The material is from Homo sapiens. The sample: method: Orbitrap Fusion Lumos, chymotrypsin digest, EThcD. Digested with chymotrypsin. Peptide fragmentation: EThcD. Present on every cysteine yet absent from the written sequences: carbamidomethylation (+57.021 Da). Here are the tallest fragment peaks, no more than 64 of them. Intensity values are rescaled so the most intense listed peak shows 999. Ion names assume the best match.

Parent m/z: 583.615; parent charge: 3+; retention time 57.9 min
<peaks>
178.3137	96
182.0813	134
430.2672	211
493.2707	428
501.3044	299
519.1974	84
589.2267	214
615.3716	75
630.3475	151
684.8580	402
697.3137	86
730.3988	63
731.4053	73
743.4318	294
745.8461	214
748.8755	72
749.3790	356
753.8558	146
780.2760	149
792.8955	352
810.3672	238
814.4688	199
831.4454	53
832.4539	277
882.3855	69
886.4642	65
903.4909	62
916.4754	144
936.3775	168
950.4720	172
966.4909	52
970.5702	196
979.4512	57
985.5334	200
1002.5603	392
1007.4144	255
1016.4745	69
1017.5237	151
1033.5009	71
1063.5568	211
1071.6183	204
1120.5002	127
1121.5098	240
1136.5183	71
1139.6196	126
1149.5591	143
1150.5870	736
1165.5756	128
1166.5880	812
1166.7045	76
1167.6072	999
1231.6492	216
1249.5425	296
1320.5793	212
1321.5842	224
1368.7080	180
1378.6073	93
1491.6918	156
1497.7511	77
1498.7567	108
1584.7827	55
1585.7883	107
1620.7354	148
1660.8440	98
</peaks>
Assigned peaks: 182.08 -> y1 | 1136.52 -> y9 | 697.31 -> y12^2+ | 753.86 -> y13^2+ | 519.20 -> z4 | 780.28 -> z6 | 936.38 -> z7 | 1007.41 -> z8 | 1120.50 -> z9 | 1249.54 -> z10 | 1320.58 -> z11 | 745.85 -> z13^2+ | 810.37 -> z14^2+ | 430.27 -> c4 | 501.30 -> c5 | 630.35 -> c6 | 743.43 -> c7 | 814.47 -> c8 | 970.57 -> c9 | 1071.62 -> c10 | 1231.65 -> c11 | 1368.71 -> c12 | 684.86 -> c12^2+ | 1497.75 -> c13 | 749.38 -> c13^2+ | 1584.78 -> c14 | 792.90 -> c14^2+ | 1121.51 -> z9+H | 1321.58 -> z11+H | 1378.61 -> z12+H | 1491.69 -> z13+H | 1620.74 -> z14+H | 1498.76 -> c13 13C
Suggested sequence: LELGAEIARTCHESY
Probability correct: 99%
Modified residues: only the fixed ones | Cleavages seen: 14 of 14 | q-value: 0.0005 | Order taken from the database: none